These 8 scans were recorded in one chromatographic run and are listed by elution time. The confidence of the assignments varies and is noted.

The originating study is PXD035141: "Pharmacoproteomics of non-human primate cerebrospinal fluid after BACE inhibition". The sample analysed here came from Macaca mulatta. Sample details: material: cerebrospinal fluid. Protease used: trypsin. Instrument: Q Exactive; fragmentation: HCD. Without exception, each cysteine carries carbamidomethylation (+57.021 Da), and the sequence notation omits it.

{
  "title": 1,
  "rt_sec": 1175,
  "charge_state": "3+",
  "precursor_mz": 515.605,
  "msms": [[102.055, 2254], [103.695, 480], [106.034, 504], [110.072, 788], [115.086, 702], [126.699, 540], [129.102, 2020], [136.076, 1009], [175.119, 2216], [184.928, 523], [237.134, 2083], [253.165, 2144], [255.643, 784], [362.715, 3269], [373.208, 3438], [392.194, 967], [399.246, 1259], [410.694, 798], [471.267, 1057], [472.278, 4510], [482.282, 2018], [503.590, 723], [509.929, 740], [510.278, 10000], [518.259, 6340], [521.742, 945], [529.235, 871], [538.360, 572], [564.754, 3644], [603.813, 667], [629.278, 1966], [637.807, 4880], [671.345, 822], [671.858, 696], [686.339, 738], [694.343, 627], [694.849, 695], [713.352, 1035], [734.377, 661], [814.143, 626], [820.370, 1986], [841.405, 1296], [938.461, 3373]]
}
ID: LRGGSPRPPCQYR picked at isotope +1 - fair, 80%
Marked peaks: 637.807 -> y11(2+), 362.715 -> b7(2+), 175.119 -> y1, 253.165 -> b2-NH3, 820.370 -> y6, 471.267 -> b5, 136.076 -> imm. Y, 410.694 -> y6(2+), 603.813 -> b11(2+)

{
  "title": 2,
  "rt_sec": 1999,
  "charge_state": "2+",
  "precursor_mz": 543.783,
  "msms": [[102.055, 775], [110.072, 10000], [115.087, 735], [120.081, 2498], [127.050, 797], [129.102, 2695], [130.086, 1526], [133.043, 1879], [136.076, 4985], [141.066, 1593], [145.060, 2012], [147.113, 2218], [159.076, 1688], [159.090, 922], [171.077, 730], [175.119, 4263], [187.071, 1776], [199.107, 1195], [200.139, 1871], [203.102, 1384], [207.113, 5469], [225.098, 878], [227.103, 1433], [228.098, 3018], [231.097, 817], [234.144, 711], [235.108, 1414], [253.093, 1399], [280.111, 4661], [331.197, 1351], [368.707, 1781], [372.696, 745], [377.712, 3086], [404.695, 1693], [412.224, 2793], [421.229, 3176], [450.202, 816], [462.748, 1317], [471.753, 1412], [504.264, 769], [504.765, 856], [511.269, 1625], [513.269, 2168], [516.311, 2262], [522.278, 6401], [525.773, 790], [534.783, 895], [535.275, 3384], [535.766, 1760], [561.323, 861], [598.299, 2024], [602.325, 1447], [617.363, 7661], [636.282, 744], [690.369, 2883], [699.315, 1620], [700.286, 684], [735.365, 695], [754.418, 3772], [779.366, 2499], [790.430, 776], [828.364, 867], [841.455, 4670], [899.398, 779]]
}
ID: (+43.01)-TTSHTELVR - good, 85%
Modifications: carbamylation on the N-terminus; Order taken from the database: L7-V8
Marked peaks: 110.072 -> imm. H, 617.363 -> y5, 841.455 -> y7, 175.119 -> y1, 754.418 -> y6, 421.229 -> y7(2+), 377.712 -> y6(2+), 228.098 -> b2-H2O, 412.224 -> y7-H2O(2+), 516.311 -> y4, 145.060 -> b1, 368.707 -> y6-H2O(2+), 471.753 -> y8(2+), 203.102 -> internal TE-CO, 462.748 -> y8-H2O(2+), 225.098 -> internal SH, 231.097 -> internal TE, 102.055 -> imm. E, 700.286 -> b6

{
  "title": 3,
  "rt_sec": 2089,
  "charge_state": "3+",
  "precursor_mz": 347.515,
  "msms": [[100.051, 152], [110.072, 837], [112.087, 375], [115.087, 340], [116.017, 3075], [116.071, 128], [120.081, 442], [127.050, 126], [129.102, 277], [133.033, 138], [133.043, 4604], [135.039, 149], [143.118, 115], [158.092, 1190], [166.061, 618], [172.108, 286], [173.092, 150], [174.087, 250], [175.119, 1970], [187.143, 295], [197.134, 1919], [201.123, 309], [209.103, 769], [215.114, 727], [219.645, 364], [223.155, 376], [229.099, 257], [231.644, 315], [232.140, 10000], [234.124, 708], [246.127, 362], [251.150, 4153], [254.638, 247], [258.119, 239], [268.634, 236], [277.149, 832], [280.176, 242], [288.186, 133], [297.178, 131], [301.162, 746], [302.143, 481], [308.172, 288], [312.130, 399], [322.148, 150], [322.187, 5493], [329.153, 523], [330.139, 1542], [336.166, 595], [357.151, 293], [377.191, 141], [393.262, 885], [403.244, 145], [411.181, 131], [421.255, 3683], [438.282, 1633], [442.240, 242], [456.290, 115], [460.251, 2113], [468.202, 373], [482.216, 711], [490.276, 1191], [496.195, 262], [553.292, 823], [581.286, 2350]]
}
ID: LHAVCIN(+0.98)GR - firm, 99%
Modifications: deamidation on N7; Protein: Complement factor H (CFH, H9H3P6); Order taken from the database: L1-H2
Marked peaks: 232.140 -> y2, 322.187 -> b3, 133.043 -> imm. C(cam), 251.150 -> b2, 421.255 -> b4, 581.286 -> b5, 460.251 -> y4, 175.119 -> y1, 330.139 -> y3-NH3, 158.092 -> y1-NH3, 393.262 -> a4, 110.072 -> imm. H, 553.292 -> a5, 209.103 -> internal HA, 215.114 -> y2-NH3, 223.155 -> a2, 112.087 -> imm. R-NH3, 468.202 -> internal HAVC, 308.172 -> internal HAV, 174.087 -> y3(2+), 442.240 -> y4-H2O, 403.244 -> b4-H2O

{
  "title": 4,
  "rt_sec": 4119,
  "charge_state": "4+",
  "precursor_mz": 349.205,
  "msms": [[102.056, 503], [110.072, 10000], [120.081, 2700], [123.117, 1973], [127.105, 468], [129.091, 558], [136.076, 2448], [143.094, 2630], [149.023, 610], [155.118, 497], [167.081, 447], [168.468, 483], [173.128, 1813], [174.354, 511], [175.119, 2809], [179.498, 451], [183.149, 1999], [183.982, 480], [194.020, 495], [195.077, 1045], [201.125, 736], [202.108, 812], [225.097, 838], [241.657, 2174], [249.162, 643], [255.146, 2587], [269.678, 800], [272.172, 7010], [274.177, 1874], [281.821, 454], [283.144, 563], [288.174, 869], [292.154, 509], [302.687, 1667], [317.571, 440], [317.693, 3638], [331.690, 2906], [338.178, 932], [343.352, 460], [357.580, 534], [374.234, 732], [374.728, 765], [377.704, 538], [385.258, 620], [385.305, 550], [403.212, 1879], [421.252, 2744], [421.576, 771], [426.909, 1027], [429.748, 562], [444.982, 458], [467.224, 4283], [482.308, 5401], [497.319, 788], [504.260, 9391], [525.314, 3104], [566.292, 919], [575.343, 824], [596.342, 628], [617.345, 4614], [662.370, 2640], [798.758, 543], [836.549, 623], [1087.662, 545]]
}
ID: LSPRAIHLTMPR picked at isotope +2 - firm, 99%
Modifications: none; Protein: Angiotensinogen (AGT, G7MFR4); Order taken from the database: P3-A5
Marked peaks: 110.072 -> imm. H, 504.260 -> y4, 272.172 -> y2, 617.345 -> y5, 525.314 -> b5, 175.119 -> y1, 255.146 -> y2-NH3, 403.212 -> y3, 173.128 -> a2, 426.909 -> y11(3+), 575.343 -> internal PRAIH, 202.108 -> y3(2+), 497.319 -> a5, 201.125 -> b2, 596.342 -> y10(2+), 377.704 -> y6(2+)

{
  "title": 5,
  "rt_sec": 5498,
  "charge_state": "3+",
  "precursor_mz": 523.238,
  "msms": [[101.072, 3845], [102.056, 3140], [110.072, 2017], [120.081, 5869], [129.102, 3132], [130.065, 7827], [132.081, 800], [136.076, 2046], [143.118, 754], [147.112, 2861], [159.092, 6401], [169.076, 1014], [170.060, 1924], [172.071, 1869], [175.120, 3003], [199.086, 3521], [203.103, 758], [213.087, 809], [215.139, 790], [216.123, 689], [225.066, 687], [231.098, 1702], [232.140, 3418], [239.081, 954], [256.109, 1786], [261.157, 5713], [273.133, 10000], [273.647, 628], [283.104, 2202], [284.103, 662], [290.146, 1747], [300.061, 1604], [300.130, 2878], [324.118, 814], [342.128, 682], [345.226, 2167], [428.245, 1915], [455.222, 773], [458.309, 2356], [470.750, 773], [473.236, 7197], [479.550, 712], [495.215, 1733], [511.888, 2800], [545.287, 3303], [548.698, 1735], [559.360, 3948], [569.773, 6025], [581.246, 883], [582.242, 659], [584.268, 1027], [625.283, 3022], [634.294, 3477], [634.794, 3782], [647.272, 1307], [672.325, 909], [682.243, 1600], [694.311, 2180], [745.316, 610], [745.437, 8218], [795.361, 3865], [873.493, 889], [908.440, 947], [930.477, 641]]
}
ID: NWETEITAQPDGGK with a sodium ion in place of a proton (+21.982 Da); the site is not settled - good, 90%
Marked peaks: 273.133 -> a2, 159.092 -> imm. W, 569.773 -> y11(2+), 261.157 -> y3, 795.361 -> y8, 101.072 -> imm. Q, 634.794 -> y12(2+) isotope, 634.294 -> y12(2+), 102.056 -> imm. E, 129.102 -> y1-H2O, 625.283 -> y12-H2O(2+), 147.112 -> y1, 694.311 -> y7, 495.215 -> y5, 908.440 -> y9, 284.103 -> b2-NH3

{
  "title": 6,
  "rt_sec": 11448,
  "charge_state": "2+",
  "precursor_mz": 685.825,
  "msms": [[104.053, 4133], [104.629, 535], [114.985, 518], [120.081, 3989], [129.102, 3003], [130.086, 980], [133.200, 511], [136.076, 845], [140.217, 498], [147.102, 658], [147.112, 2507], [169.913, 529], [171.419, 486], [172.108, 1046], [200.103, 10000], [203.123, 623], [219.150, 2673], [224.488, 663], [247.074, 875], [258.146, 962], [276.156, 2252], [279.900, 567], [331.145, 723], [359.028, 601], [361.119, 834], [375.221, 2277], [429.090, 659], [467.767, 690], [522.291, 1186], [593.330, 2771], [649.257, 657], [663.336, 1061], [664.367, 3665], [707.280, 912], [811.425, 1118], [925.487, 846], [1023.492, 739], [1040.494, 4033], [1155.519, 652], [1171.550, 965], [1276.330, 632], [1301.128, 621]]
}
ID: (+43.01)-GVMDNFAAFVEK - good, 85%
Modifications: carbamylation on the N-terminus; Order taken from the database: G1-V2
Marked peaks: 200.103 -> b2, 104.053 -> imm. M, 1040.494 -> y9, 120.081 -> imm. F, 664.367 -> y6, 129.102 -> y1-H2O, 593.330 -> y5, 147.112 -> y1, 375.221 -> y3, 276.156 -> y2, 522.291 -> y4, 811.425 -> y7, 172.108 -> a2, 130.086 -> y1-NH3, 1171.550 -> y10, 258.146 -> y2-H2O, 707.280 -> b6, 247.074 -> internal MD, 925.487 -> y8, 361.119 -> internal MDN, 1023.492 -> y9-NH3, 331.145 -> b3

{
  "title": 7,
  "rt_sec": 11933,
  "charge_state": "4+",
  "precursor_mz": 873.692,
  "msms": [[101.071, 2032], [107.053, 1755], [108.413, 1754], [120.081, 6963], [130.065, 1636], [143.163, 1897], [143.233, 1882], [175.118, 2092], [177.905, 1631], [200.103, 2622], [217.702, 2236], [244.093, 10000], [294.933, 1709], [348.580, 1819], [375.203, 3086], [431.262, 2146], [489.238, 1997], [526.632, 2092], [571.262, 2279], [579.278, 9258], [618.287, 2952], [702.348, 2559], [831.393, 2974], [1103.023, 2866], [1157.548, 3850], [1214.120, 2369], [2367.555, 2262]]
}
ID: DQFNLIVFSTEATQWRPSLVPASAENVNEAR picked at isotope +2 - good, 90%
Modifications: none; Order taken from the database: D1-Q2, F3-L5, I6-V20, P21-A24, N26-V27, E29-A30
Marked peaks: 244.093 -> b2, 579.278 -> y11(2+), 120.081 -> imm. F, 1157.548 -> y11, 375.203 -> y3, 831.393 -> y7, 618.287 -> b5, 702.348 -> y6, 175.118 -> y1, 101.071 -> imm. Q, 489.238 -> y4

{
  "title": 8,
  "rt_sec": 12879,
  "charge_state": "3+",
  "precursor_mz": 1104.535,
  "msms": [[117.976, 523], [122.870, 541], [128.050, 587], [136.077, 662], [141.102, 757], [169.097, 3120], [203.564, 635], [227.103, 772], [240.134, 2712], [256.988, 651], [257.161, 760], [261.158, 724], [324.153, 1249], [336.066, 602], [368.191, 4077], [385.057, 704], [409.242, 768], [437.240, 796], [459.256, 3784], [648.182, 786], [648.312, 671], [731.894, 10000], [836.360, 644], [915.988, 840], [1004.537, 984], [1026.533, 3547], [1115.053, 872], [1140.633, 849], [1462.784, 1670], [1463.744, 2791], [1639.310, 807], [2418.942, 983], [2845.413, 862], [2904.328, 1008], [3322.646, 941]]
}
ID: TAMDIFVCTYFMPAAQPPELPEVELPTNK picked at isotope +2 - tentative, 55%
Marked peaks: 731.894 -> y13(2+), 368.191 -> internal PAAQ, 459.256 -> y4, 240.134 -> internal PAA, 1462.784 -> y13, 324.153 -> internal PPE, 437.240 -> internal PPEL, 261.158 -> y2, 136.077 -> imm. Y